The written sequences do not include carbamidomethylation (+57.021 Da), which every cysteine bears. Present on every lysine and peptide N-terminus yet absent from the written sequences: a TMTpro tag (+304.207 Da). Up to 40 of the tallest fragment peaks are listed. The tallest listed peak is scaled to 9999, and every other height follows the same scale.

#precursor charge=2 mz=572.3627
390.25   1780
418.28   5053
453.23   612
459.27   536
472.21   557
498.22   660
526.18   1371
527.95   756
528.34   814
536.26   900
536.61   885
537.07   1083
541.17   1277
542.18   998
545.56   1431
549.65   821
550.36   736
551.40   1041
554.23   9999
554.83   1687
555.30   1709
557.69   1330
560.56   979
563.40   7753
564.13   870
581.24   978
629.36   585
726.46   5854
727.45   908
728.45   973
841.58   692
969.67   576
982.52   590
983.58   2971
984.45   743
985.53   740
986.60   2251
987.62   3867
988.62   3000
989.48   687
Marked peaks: y7 at 726.46 | b1 +I at 418.28 | b4 +PNV at 728.45 | b5 +L at 841.58 | b7 +AG at 969.67 | a1 at 390.25 | parent-H2O++ at 563.40 | y7 isotope at 727.45
Peptide call: IPNVLAGR (firm)
PTMs: only the fixed ones
Chemical formula: C45[13C]7H91N13[15N]2O13
Precursor mass error: +1.1 ppm
Explained intensity: 33%
Bond coverage: 4 of 7
Observed mass: 1142.711 Da
Order not fixed by the main ion series: P2-V4, A6-G7

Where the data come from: The analysed material came from Streptomyces formicae. Conditions of this sample: material: whole-cell biomass; medium: SFM agar; time: 5 days growth. Proteolysis was carried out with trypsin. Fragmentation was carried out by CID, with Orbitrap Eclipse as the instrument. Fragments were measured at unit resolution, so match them within 0.5 m/z.